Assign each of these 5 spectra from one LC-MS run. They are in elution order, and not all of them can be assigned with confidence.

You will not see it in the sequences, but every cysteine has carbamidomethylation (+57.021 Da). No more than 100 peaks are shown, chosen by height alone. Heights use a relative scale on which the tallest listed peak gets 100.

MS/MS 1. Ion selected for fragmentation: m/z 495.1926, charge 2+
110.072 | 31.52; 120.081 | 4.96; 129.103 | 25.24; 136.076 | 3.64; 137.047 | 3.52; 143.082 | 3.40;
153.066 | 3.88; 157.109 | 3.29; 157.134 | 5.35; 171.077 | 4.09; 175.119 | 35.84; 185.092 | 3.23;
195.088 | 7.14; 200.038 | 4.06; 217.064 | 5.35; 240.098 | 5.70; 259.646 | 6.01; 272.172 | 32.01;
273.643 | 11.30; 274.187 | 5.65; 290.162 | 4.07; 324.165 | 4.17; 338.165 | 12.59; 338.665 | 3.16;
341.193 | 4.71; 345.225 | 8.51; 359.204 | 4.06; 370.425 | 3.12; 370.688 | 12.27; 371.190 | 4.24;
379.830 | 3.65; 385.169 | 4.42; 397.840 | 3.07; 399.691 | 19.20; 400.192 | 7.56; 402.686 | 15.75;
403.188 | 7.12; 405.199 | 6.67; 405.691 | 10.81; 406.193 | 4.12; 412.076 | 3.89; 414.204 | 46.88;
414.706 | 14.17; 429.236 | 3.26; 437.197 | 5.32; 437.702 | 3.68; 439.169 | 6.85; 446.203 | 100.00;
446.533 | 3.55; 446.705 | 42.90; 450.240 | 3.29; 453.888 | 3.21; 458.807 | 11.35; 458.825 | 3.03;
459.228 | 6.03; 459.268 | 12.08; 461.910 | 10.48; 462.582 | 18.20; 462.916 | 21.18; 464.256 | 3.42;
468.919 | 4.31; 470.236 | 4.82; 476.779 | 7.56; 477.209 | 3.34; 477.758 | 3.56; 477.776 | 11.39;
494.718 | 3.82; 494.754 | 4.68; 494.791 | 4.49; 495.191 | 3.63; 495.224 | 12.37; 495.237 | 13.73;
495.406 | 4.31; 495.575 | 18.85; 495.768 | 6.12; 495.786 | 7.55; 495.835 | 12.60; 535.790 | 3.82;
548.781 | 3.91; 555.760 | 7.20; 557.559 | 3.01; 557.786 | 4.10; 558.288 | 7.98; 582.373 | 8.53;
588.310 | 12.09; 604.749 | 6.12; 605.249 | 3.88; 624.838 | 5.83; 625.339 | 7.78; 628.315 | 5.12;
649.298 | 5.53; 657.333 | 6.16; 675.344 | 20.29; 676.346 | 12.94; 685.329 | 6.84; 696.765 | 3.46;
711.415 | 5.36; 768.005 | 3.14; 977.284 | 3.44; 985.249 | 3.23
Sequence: S[Phospho]M[Oxidation]SENAVR - confident, 99%
Mods: phosphorylation on S1 and oxidation on M2
Bond coverage: 6 of 7
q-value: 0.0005
Protein's organism: Mus musculus
Observed mass: 988.371 Da
Stretches of unproven order: S1-M2
Peaks accounted for: 175.119 -> y1+; 274.187 -> y2+; 345.225 -> y3+; 459.268 -> y4+; 588.310 -> y5+; 675.344 -> y6+; 157.109 -> y1-H2O+; 657.333 -> y6-H2O+; 402.686 -> y7-H2O++; 217.064 -> b2-H3PO4+; 446.203 -> p-H3PO4++; 495.191 -> p++; 403.188 -> y7-H2O++ 13C; 446.705 -> p-H3PO4++ 13C; 676.346 -> y6+ 13C

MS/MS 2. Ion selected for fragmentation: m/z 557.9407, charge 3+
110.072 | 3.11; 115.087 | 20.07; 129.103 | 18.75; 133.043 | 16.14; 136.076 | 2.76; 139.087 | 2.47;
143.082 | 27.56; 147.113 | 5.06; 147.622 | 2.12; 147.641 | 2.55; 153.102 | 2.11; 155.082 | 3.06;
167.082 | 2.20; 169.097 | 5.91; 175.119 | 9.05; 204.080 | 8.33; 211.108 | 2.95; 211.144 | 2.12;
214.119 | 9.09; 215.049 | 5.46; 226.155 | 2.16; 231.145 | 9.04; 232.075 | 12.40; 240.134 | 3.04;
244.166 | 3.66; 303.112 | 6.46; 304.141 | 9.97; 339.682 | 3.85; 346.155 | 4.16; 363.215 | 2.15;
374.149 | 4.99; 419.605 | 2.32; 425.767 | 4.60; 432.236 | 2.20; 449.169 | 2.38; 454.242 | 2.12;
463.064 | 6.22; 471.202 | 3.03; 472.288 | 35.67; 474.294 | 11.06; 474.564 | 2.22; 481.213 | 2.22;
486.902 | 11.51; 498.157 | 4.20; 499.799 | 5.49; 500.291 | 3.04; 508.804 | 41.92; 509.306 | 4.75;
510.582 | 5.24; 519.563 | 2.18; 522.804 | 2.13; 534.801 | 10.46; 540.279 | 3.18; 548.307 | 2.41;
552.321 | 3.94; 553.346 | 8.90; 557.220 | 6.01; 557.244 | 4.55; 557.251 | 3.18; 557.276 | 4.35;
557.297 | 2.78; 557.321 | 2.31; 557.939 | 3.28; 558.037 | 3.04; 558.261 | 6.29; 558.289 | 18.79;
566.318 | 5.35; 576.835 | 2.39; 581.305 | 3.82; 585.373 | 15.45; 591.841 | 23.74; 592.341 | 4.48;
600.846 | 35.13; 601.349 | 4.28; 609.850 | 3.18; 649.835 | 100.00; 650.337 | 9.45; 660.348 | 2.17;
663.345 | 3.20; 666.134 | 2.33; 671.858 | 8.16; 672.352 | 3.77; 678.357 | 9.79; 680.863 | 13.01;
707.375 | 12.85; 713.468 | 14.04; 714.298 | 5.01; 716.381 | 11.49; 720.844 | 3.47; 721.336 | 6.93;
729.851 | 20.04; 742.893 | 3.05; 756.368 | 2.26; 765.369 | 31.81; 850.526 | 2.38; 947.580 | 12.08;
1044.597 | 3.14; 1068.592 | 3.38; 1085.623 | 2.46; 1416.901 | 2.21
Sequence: AAACPSS[Phospho]PHKIPLSR - confident, 98%
Mods: phosphorylation on S7
Bond coverage: 10 of 14
Protein's organism: Mus musculus
Observed mass: 1670.800 Da
Stretches of unproven order: S6-S7, P12-S14
Peaks accounted for: 175.119 -> y1+; 472.288 -> y4+; 585.373 -> y5+; 713.468 -> y6+; 850.526 -> y7+; 425.767 -> y7++; 947.580 -> y8+; 474.294 -> y8++; 649.835 -> y11++; 729.851 -> y12++; 486.902 -> y12+++; 765.369 -> y13++; 510.582 -> y13+++; 143.082 -> b2+; 214.119 -> b3+; 374.149 -> b4+; 471.202 -> b5+; 508.804 -> y9-H3PO4++; 552.321 -> y10-H3PO4++; 600.846 -> y11-H3PO4++; 680.863 -> y12-H3PO4++; 720.844 -> y12-H2O++; 721.336 -> y12-NH3++; 716.381 -> y13-H3PO4++; 756.368 -> y13-H2O++; 115.087 -> a2+; 346.155 -> a4+; 557.939 -> p+++; 204.080 -> int AC-CO; 211.144 -> int IP; 232.075 -> int AC; 303.112 -> int AAC; 363.215 -> int PHK; 714.298 -> int PSS[Phospho]PHK; 110.072 -> immonium H; 133.043 -> immonium C(cam); 509.306 -> y9-H3PO4++ 13C; 601.349 -> y11-H3PO4++ 13C; 650.337 -> y11++ 13C

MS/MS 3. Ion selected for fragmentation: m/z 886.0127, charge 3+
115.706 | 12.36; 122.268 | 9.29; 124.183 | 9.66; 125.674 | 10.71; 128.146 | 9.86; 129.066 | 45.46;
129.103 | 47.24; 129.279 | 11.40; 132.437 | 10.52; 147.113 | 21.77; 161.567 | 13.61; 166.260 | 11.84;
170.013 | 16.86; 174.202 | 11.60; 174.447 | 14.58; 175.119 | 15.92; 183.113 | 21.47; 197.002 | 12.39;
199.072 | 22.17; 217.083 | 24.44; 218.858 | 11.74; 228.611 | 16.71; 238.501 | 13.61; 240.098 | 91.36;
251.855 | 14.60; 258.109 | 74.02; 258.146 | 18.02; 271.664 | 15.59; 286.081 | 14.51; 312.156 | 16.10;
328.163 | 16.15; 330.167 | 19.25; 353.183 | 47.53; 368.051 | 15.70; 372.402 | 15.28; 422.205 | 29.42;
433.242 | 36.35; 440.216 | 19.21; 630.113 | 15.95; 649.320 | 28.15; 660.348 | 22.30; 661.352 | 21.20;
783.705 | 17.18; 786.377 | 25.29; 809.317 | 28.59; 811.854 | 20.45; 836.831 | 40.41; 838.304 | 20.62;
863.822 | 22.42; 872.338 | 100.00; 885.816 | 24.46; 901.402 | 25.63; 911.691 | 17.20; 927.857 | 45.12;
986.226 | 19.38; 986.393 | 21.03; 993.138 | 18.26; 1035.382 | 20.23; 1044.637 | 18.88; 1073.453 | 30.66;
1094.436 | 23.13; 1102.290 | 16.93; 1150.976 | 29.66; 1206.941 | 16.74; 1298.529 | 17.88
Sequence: EQLSEVEGS[Phospho]GEDDQGDDHSESAQK - fairly confident, 90%
Mods: phosphorylation on S9
Bond coverage: 9 of 23
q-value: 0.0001
Protein's organism: Mus musculus
Observed mass: 2655.016 Da
Stretches of unproven order: E1-Q2, L3-E5, V6-S9, G10-Q14, G15-D16, S19-E20, S21-Q23
Peaks accounted for: 147.113 -> y1+; 433.242 -> y4+; 649.320 -> y6+; 786.377 -> y7+; 901.402 -> y8+; 1073.453 -> y10+; 809.317 -> y15++; 1035.382 -> y19++; 258.109 -> b2+; 129.103 -> y1-H2O+; 258.146 -> y2-NH3+; 1298.529 -> y12-H2O+; 872.338 -> y17-H3PO4++; 986.393 -> y19-H3PO4++; 1094.436 -> y21-H3PO4++; 1150.976 -> y22-H3PO4++; 240.098 -> b2-H2O+; 353.183 -> b3-H2O+; 440.216 -> b4-H2O+; 199.072 -> int SE-H2O; 217.083 -> int SE; 312.156 -> int LSE-H2O; 330.167 -> int LSE

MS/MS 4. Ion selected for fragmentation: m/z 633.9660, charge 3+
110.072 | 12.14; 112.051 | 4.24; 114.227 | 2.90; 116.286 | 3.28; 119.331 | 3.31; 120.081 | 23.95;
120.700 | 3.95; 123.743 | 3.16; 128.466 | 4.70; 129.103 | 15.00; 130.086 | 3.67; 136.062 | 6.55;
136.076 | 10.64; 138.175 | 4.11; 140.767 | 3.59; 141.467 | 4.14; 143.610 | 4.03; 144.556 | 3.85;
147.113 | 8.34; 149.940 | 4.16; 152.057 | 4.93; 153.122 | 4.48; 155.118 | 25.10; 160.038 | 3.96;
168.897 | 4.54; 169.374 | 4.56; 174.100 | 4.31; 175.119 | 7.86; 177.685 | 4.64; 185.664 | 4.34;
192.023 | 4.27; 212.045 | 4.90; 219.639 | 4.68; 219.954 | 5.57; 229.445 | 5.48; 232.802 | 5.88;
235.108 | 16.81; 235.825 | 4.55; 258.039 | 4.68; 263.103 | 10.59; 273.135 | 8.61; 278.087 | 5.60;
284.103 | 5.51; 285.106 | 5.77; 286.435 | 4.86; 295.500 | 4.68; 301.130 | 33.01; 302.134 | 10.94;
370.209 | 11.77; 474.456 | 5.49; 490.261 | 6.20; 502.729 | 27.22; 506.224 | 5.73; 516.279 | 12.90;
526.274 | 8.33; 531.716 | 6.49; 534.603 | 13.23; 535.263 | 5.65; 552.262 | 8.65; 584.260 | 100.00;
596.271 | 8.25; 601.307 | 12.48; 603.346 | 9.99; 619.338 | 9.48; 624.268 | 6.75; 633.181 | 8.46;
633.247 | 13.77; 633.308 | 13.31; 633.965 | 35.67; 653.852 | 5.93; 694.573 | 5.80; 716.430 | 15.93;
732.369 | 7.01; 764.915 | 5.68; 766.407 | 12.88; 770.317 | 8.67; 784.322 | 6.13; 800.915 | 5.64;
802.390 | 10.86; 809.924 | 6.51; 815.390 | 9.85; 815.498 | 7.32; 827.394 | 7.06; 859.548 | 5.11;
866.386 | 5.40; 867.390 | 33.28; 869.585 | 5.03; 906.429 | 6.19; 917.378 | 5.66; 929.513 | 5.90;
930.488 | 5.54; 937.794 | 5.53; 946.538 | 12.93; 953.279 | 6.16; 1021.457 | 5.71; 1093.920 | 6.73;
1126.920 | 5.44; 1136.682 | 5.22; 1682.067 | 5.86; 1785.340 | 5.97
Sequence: IS[Phospho]SKS[Phospho]PGHMVILNQTK - tentative, 45% or ISS[Phospho]KS[Phospho]PGHMVILNQTK - tentative, 45%
These differ only in where the modification sits.
Protein's organism: Mus musculus
Observed mass: 1898.876 Da
Peaks accounted for, assuming the first: 147.113 -> y1+; 490.261 -> y4+; 603.346 -> y5+; 716.430 -> y6+; 815.498 -> y7+; 946.538 -> y8+; 619.338 -> y11++; 596.271 -> y15+++; 129.103 -> y1-H2O+; 130.086 -> y1-NH3+; 929.513 -> y8-NH3+; 653.852 -> y12-H3PO4++; 601.307 -> p-H3PO4+++; 633.965 -> p+++; 110.072 -> immonium H

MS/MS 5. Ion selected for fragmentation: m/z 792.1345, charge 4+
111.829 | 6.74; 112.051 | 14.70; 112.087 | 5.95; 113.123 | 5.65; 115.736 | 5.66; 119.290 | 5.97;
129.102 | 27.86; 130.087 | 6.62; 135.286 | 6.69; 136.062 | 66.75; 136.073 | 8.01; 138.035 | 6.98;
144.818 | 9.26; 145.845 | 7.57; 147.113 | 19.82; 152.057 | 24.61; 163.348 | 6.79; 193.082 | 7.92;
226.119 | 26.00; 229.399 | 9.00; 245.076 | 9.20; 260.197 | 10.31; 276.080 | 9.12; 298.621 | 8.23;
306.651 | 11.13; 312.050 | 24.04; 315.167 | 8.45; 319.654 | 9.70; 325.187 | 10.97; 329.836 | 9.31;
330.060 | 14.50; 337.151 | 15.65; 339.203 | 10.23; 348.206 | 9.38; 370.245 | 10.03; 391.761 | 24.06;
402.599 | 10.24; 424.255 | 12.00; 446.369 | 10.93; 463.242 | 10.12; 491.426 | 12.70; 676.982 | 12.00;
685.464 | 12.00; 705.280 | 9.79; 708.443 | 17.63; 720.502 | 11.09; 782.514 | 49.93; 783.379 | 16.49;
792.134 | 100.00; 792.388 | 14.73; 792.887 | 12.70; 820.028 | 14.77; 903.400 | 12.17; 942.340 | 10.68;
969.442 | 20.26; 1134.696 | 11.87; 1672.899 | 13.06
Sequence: KIQPQLPDEDGNHS[Phospho]DKEDEQPQVVVLK - fairly confident, 90%
Mods: phosphorylation on S14
Bond coverage: 7 of 26
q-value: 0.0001
Protein's organism: Mus musculus
Observed mass: 3164.509 Da
Stretches of unproven order: K1-Q3, P4-L6, P7-Q20, Q22-V23
Peaks accounted for: 147.113 -> y1+; 260.197 -> y2+; 685.464 -> y6+; 782.514 -> y7+; 391.761 -> y7++; 820.028 -> y21+++; 370.245 -> b3+; 708.443 -> b6+; 903.400 -> b23+++; 969.442 -> b25+++; 129.102 -> y1-H2O+; 130.087 -> y1-NH3+; 792.134 -> p++++; 325.187 -> int PQV; 339.203 -> int IQP; 424.255 -> int PQVV; 792.388 -> p++++ 13C

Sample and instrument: The biological material was derived from Mus musculus. Proteolytic enzyme: trypsin. MS instrument: LTQ Orbitrap Elite.